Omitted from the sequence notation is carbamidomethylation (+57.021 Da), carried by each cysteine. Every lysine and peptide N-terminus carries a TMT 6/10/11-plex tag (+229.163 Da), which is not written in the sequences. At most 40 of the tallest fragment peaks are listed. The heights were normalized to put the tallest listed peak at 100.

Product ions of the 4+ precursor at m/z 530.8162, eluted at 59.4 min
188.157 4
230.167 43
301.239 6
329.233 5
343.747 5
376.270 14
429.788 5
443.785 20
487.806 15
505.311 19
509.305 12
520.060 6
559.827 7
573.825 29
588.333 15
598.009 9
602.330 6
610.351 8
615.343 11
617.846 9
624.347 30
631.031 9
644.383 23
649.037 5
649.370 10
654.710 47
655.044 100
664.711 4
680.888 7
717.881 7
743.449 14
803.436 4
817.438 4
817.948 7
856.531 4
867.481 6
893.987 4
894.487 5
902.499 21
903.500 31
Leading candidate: VKAEMETLVREK (99%)
Chemical formula: C85[13C]12H169N20[15N]3O26S; Explained intensity: 48%; Bond coverage: 9 of 11; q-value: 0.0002; Measured neutral mass: 2119.236 Da; Stretches of unproven order: A3-E4, V9-R10
Peak assignments:
230.167 intact tag
301.239 a1
329.233 b1
343.747 b2++
376.270 y1
443.785 b4++
487.806 y6++
505.311 y2
509.305 b5++
573.825 b6++
598.009 y11+++
615.343 b7-H2O++
617.846 y8++
624.347 b7++
644.383 y3-NH3
680.888 b8++
717.881 y10++
743.449 y4-NH3
856.531 y5-NH3

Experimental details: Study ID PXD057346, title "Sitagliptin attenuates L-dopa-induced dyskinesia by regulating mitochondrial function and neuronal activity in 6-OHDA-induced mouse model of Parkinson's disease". Source organism: Mus musculus. The sample: run type: fraction series; material: striatum; mixed conditions: vehicle + L-dopa and sitagliptin + L-dopa; fraction: fraction 09. The proteins were cleaved with trypsin. Fragment spectra were generated by HCD and measured on Orbitrap Exploris 240.